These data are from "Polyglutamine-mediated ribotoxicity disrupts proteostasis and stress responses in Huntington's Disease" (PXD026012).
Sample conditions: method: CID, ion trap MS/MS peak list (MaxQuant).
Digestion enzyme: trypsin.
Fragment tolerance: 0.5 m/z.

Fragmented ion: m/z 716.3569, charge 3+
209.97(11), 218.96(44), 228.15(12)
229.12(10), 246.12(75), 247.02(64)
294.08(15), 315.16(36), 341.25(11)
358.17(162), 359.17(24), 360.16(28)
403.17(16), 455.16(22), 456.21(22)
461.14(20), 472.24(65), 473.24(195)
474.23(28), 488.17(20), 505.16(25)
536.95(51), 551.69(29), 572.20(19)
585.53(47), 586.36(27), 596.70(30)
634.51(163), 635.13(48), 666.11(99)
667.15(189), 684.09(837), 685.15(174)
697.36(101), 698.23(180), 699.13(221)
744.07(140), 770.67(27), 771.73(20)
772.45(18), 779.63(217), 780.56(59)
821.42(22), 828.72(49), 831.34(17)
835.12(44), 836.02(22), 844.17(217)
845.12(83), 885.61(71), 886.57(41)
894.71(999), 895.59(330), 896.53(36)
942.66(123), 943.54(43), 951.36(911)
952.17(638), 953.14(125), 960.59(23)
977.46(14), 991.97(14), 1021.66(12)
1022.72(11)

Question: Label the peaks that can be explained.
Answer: {"246.12": "y2", "744.07": "y13^2+", "779.63": "y14^2+", "844.17": "y15^2+", "894.71": "y16^2+", "634.51": "y17^3+", "360.16": "b3", "461.14": "b4", "977.46": "b9", "666.11": "b12^2+", "472.24": "y4-18", "473.24": "y4-17 or y8^2+", "942.66": "b17-18^2+ or y17-17^2+", "951.36": "b17^2+ or y17^2+"}

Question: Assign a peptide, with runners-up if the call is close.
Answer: DMITEASQTPKEPTKEDVK
Match confidence: 0.99